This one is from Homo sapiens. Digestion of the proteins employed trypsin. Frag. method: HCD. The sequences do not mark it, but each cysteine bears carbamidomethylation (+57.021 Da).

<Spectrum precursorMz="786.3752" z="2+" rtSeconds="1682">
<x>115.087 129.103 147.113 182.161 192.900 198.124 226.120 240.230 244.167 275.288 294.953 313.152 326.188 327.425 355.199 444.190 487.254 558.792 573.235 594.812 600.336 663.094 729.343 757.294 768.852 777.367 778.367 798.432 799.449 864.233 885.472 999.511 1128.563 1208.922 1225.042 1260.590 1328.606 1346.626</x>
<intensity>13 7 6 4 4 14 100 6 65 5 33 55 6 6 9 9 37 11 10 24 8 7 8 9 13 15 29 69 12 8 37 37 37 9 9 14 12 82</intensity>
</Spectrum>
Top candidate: PQSMENSPTINEPK
How sure: high
Other contenders: n/a
Mods: none
Elemental formula: C65H106N18O25S
Monoisotopic mass: 1570.7297 Da
Residues whose order the peaks leave open: P1-Q2, P8-T9, N11-E12
Ion assignments: y1 at 147.113 | y2 at 244.167 | y4 at 487.254 | y5 at 600.336 | y7 at 798.432 | y8 at 885.472 | y9 at 999.511 | y10 at 1128.563 | y12 at 1346.626 | b2 at 226.120 | b3 at 313.152 | b4 at 444.190 | b5 at 573.235 | y1-H2O at 129.103 | y3-H2O at 355.199 | y12-H2O at 1328.606 | y13-NH3 2+ at 729.343 | b7-NH3 at 757.294 | a2 at 198.124 | p-H2O 2+ at 777.367